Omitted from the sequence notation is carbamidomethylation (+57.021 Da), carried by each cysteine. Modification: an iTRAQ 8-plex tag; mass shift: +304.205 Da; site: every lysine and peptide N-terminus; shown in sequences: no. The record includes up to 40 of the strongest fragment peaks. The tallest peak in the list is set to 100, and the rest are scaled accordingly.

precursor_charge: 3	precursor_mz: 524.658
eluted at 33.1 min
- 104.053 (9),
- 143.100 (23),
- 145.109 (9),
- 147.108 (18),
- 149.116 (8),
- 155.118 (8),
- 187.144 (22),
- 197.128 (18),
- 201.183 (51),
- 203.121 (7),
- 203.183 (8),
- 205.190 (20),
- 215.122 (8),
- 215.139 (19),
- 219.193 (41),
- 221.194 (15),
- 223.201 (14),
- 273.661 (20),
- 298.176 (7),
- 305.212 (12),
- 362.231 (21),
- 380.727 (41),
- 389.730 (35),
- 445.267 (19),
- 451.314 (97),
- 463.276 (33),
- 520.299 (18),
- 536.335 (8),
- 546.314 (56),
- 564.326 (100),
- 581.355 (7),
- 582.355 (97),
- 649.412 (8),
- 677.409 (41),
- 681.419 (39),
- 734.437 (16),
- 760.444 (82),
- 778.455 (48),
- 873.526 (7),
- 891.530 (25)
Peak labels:
y1: 451.31
y2: 582.36
y3: 681.42
b1: 362.23
b2: 463.28
b3: 564.33
b4: 677.41
b5: 778.46
b6: 891.53
b2-18: 445.27
b3-18: 546.31
b5-18: 760.44
b6-18: 873.53
a3: 536.34
a4: 649.41
internal-TI-28: 187.14
internal-TI-18: 197.13
internal-TI: 215.14
immonium M: 104.05
intact tag: 305.21
Rank 1: GTTITLVMK (confident, 99%)
Formula: C56[13C]14H126N16[15N]2O19S
Explained intensity: 67%
Cleavages seen: 8 of 8
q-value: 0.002

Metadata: Proteolysis: trypsin. For these measurements the instrument was Q Exactive.